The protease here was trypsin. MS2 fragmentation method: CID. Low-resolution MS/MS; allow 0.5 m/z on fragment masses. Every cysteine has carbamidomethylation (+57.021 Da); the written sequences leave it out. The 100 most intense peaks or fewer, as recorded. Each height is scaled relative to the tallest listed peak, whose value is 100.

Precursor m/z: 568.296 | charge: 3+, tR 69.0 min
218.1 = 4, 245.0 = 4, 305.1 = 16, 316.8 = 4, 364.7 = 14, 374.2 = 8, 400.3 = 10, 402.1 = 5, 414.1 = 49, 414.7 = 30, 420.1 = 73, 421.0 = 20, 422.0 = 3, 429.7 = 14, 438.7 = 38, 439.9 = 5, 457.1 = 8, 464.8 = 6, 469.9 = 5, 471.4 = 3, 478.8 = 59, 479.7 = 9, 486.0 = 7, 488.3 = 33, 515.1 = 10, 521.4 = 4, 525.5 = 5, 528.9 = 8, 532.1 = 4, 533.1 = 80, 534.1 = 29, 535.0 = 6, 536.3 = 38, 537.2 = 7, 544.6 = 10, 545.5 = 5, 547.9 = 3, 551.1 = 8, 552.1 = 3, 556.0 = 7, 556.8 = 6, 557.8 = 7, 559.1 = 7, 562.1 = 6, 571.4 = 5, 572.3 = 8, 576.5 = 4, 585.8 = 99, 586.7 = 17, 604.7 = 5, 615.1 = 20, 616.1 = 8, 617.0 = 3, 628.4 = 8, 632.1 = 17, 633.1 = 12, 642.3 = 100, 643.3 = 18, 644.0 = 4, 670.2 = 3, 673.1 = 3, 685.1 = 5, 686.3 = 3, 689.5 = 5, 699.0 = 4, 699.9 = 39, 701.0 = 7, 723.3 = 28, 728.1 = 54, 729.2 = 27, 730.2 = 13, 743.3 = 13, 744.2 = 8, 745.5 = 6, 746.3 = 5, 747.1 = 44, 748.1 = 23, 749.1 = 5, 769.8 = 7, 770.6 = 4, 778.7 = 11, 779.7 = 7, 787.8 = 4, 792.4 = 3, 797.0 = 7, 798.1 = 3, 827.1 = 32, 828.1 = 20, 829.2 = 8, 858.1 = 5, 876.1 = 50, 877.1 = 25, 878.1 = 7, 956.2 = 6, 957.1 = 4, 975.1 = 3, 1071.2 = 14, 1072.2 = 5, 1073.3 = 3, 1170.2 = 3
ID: KEDLELVEDVLDSAK
ID confidence: 99%
Elemental formula: C73H123N17O29
Monoisotopic mass: 1701.8673 Da
Cleavages seen: 12 of 14
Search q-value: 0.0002
Measured neutral mass: 1701.866 Da
Labelled peaks:
ion	m/z
y3	305.1
y4	420.1
y5	533.1
y6	632.1
y7	747.1
y8	876.1
y8²⁺	438.7
y9	975.1
y9²⁺	488.3
y10²⁺	544.6
y13²⁺	723.3
y14²⁺	787.8
b4	486.0
b5	615.1
b6	728.1
b6²⁺	364.7
b7	827.1
b7²⁺	414.1
b8	956.2
b8²⁺	478.8
b9	1071.2
b9²⁺	536.3
b10²⁺	585.8
b11²⁺	642.3
b12²⁺	699.9
b13²⁺	743.3
y5-H2O	515.1
y8-H2O²⁺	429.7
b14²⁺ or y14-H2O²⁺	778.7
y4 isotope	421.0
y5 isotope	534.1
b5 isotope	616.1
b6 isotope	729.2
y7 isotope	748.1
b7 isotope	828.1
y8 isotope	877.1
b8 isotope	957.1
b9 isotope	1072.2